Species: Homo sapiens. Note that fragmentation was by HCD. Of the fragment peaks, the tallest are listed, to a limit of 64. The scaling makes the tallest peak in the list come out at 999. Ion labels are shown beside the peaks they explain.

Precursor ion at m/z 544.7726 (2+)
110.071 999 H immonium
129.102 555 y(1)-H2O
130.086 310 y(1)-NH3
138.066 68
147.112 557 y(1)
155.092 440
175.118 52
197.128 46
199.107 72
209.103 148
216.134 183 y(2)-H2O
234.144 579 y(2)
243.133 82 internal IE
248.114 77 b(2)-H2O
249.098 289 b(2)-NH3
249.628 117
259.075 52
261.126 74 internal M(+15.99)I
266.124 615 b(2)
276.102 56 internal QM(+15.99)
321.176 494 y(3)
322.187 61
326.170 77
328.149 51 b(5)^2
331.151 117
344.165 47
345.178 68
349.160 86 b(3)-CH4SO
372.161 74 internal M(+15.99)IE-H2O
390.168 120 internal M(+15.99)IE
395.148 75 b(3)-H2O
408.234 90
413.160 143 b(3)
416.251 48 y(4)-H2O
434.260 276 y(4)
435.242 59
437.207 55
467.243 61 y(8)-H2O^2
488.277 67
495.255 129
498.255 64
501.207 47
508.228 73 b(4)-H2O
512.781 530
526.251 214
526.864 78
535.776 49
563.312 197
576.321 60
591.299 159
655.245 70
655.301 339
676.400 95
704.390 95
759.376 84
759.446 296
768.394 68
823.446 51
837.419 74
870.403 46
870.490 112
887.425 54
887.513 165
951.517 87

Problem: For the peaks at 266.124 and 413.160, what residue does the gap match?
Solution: Difference 147.036, in line with methionine (M) with oxidation (residue mass 147.035).

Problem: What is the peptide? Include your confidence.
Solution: HQM(+15.99)IELSSK
Confidence in the match: 0.99
Alternatives: none

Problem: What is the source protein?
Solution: Heat shock 70 kDa protein 12A (HSPA12A, O43301), residues 252 to 260.

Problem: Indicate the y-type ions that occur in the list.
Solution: y1, y2, y3 and y4.

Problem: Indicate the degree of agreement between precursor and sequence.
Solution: Calc. m/z 544.7739, error -2.3 ppm.